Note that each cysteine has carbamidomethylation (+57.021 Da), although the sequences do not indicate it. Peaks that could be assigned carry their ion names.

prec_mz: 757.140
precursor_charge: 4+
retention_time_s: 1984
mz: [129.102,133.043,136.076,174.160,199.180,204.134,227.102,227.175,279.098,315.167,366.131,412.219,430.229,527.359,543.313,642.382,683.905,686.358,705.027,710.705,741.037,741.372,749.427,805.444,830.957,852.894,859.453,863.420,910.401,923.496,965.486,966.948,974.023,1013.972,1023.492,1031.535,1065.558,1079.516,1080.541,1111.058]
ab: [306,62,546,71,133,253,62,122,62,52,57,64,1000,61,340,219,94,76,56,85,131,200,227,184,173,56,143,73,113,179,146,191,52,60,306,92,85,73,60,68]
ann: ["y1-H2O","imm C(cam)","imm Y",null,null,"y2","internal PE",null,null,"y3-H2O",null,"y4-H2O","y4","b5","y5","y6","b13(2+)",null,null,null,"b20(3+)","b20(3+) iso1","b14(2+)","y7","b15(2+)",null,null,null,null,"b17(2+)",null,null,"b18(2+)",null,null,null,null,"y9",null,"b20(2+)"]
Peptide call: KVSLVAATLRPETMYGQTNCYVLPEGK
Estimated confidence: 99%
PTMs: only the fixed ones; Cleavages seen: 11 of 26; Precursor neutral mass: 3024.531 Da; Residues whose order the peaks leave open: K1-V5, A6-T13, G16-Q17, N19-C20, P24-E25, G26-K27

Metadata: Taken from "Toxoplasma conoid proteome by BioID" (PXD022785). The sample was sourced from Toxoplasma gondii RH. The sample: strain: RH Δku80 TATi; material: tachyzoites; treatment: biotin; dose: 150 µM; time: 24 h; medium: ED1 medium in human foreskin fibroblasts; extract: streptavidin pulldown. The protein sample was treated with trypsin for digestion. The peptides were measured on Q Exactive.